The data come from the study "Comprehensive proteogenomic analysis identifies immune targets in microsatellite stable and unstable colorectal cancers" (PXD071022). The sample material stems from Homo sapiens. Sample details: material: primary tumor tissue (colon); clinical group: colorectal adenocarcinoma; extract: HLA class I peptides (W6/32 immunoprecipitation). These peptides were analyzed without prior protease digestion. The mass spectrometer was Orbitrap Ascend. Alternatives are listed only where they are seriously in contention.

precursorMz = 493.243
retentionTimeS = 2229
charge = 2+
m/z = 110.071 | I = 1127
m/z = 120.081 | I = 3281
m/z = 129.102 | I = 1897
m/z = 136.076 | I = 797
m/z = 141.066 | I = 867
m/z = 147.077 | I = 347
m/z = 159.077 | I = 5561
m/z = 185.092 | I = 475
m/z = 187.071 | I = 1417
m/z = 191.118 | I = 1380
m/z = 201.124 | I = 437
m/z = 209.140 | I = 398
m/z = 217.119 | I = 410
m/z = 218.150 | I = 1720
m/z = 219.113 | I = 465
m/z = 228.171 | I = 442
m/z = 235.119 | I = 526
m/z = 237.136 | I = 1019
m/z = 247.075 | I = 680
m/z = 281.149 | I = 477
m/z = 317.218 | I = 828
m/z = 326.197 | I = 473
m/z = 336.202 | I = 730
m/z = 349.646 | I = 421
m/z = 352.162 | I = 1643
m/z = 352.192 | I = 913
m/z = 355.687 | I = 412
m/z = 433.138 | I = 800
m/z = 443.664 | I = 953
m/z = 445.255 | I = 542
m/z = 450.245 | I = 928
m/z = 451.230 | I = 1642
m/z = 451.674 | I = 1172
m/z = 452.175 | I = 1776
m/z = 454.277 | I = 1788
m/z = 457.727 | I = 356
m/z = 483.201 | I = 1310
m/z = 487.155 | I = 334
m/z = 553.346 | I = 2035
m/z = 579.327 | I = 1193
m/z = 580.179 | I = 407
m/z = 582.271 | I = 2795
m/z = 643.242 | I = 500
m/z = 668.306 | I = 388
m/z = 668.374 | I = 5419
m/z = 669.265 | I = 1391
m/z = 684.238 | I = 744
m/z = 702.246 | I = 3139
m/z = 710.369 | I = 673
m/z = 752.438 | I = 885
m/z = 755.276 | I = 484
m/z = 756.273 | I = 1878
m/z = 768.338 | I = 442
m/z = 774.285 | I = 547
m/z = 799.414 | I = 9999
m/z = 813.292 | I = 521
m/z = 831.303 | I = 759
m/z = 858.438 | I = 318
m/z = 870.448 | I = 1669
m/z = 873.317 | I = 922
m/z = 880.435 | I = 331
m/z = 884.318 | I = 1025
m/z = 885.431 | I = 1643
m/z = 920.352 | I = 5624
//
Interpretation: DAMDVHVKA (0.99)
Modified residues: none
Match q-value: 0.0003
Source protein: Prolow-density lipoprotein receptor-related protein 1 (LRP1, Q07954)
Position in protein: 3903-3911
Organism: Homo sapiens
Observed mass: 984.471 Da
Order taken from the database: K8-A9
Ion assignments: 110.071 [imm. H] | 159.077 [a2] | 187.071 [b2] | 201.124 [y2-NH3] | 209.140 [internal VH-CO] | 218.150 [y2] | 228.171 [internal VK] | 237.136 [internal VH] | 247.075 [internal MD] | 317.218 [y3] | 336.202 [internal VHV] | 352.162 [internal DVH] | 433.138 [b4] | 451.230 [internal DVHV] | 454.277 [y4] | 483.201 [internal MDVH] | 553.346 [y5] | 668.374 [y6] | 669.265 [b6] | 768.338 [b7] | 799.414 [y7] | 870.448 [y8]